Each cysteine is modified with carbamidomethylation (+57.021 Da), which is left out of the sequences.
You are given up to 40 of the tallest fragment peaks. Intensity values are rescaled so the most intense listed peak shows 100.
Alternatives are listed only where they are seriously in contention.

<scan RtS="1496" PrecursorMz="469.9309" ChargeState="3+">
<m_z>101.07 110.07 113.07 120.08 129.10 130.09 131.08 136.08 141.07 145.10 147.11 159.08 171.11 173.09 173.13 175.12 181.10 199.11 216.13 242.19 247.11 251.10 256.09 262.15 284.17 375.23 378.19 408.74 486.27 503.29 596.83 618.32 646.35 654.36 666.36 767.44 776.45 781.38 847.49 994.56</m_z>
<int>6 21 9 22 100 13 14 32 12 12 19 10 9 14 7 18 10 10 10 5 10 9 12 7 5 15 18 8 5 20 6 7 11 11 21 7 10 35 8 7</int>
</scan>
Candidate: SKPTFASDSVLKK
Conf.: 90%
Competing matches: none
Molecular formula: C63H106N16O20
Precursor error: -4.3 ppm
Explained intensity: 35%
Bonds covered: 5 of 12
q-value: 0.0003
Residues whose order the peaks leave open: S1-K2, P3-T4, S7-K12
Assignments: 120.08 [Imm-F] | 129.10 [y1-H2O] | 130.09 [y1-NH3] | 147.11 [y1] | 199.11 [b2-NH3] | 216.13 [b2] | 596.83 [y11^2] | 776.45 [y7] | 847.49 [y8] | 994.56 [y9]

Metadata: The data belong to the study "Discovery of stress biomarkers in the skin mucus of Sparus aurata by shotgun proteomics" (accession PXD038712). Material from Sparus aurata was analysed. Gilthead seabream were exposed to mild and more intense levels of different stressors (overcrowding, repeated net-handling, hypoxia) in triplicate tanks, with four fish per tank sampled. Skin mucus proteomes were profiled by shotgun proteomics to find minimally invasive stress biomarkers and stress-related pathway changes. Recorded for this sample: material: skin mucus; treatment: hypoxia. The enzyme used for digestion was trypsin. Mass spectrometer used: Q Exactive.